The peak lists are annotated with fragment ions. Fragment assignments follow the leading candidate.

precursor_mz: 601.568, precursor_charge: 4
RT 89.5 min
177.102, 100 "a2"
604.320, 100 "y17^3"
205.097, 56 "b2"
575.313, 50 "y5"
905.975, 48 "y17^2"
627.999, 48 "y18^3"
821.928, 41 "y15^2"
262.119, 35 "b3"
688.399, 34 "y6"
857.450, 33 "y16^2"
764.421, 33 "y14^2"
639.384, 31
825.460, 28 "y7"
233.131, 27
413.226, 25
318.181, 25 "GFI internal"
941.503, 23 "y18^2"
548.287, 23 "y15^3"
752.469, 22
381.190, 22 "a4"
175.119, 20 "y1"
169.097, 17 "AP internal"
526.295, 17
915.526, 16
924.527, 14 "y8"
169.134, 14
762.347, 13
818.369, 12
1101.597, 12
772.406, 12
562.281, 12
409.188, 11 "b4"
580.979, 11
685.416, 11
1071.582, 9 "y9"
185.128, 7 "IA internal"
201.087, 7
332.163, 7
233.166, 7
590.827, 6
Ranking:
- GFGFIAPAN[Deamidated]GGKDVFVHISALER (98%)
Mods: deamidation on N9 | Formula: C111H167N29O31 | Calculated monoisotopic mass: 2402.2383 Da | Matched intensity: 75% | Bonds covered: 14 of 22 | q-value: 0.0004 | Order not shown by the fragments: G1-F2, G10-V14, S19-E22

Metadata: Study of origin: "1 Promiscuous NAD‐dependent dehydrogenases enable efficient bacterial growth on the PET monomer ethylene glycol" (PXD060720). The biological material was derived from Paracoccus denitrificans SD1. Sample conditions: material: cells. Protein digestion was performed with trypsin. MS2 spectra: HCD, acquired on Orbitrap Exploris 480.